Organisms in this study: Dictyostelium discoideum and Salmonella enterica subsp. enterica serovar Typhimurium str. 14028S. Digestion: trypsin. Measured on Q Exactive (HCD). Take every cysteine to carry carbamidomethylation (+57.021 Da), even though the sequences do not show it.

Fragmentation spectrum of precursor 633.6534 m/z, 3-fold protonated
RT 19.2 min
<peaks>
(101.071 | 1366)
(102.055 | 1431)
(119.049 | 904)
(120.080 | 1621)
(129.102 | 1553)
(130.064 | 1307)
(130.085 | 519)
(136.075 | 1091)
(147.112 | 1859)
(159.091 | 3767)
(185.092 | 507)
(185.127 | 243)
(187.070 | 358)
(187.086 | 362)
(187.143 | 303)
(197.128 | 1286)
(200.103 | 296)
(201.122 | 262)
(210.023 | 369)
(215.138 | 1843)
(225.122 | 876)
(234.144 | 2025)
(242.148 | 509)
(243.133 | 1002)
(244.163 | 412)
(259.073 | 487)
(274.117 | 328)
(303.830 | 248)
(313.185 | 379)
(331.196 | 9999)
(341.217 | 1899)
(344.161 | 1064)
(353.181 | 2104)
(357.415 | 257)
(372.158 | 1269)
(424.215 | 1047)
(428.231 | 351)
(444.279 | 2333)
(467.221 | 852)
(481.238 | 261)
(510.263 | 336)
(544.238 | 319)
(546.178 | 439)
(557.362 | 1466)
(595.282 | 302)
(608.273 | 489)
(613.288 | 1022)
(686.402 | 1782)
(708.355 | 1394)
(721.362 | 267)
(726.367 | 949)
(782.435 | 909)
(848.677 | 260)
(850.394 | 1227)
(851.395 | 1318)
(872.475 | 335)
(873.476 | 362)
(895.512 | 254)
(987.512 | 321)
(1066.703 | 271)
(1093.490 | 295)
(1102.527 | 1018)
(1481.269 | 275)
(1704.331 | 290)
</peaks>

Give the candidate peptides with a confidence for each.
EIQAGNLADDWELLPSK [0.99]

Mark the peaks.
mz,ion
101.071,immonium Q
102.055,a1
129.102,y1-H2O
130.085,y1-NH3
147.112,y1
159.091,immonium W
185.092,PS internal
185.127,LA internal
187.070,AD internal
200.103,QA internal
215.138,a2
225.122,b2-H2O
234.144,y2
242.148,IQ internal
243.133,b2
313.185,y3-H2O
331.196,y3
353.181,b3-H2O
424.215,b4-H2O
428.231,y7-NH3++
444.279,y4
481.238,b5-H2O
544.238,DWEL internal
546.178,DDWE internal
557.362,y5
595.282,b6-H2O
613.288,b6
686.402,y6
708.355,b7-H2O
726.367,b7
872.475,y7
873.476,y7 13C
987.512,y8
1102.527,y9

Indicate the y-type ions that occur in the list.
y1, y2, y3, y4, y5, y6, y7, y8 and y9.

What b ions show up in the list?
b2, b6 and b7.

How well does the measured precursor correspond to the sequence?
-2.0 ppm, based on a calculated m/z of 633.6547.